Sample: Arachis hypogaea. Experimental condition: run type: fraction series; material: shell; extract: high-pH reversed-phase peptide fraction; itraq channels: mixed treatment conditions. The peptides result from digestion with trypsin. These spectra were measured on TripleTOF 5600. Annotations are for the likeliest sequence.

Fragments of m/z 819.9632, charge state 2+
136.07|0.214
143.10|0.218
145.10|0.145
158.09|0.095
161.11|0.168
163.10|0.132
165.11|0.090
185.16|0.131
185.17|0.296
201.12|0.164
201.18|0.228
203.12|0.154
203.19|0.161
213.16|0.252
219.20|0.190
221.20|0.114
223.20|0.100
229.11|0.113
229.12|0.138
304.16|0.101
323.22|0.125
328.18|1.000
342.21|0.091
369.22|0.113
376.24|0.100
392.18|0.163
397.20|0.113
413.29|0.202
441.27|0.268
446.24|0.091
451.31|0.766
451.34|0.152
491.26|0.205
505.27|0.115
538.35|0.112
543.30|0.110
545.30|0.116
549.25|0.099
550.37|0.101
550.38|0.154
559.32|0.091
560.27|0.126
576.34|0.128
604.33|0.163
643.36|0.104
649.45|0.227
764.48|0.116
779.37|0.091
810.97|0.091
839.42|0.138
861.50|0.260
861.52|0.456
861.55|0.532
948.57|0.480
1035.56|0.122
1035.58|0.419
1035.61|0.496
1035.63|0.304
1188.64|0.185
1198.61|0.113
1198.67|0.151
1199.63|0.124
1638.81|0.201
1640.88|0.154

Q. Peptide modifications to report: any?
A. Yes: an iTRAQ 8-plex tag on K12.

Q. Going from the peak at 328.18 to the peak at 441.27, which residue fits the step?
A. The difference is 113.09, which corresponds to leucine or isoleucine (L/I), residue mass 113.08.

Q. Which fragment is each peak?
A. 451.31 y1 +K[+304.2054]; 550.38 y2 +V; 649.45 y3 +V; 764.48 y4 +D; 861.52 y5 +P; 948.57 y6 +S; 1035.61 y7 +S; 1198.67 y8 +Y; 213.16 b2 +VI; 328.18 b3 +D; 441.27 b4 +L; 604.33 b5 +Y; 185.17 a2; 810.97 precursor-H2O 2+; 392.18 int DLY; 136.07 Imm-Y

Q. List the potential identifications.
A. VIDLYSSPDVVK[+304.2054] (99%)

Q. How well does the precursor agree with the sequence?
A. Taking 819.9664 as the calculated m/z, the error equals -3.9 ppm.

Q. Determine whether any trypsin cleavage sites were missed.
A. Zero missed sites.

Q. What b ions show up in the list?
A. b2, b3, b4 and b5.

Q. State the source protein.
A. Small ribosomal subunit protein uS10 domain-containing protein (Ahy_A02g009160, A0A445EG00), residues 114 to 125; the same sequence is also encoded elsewhere (other genes: 3).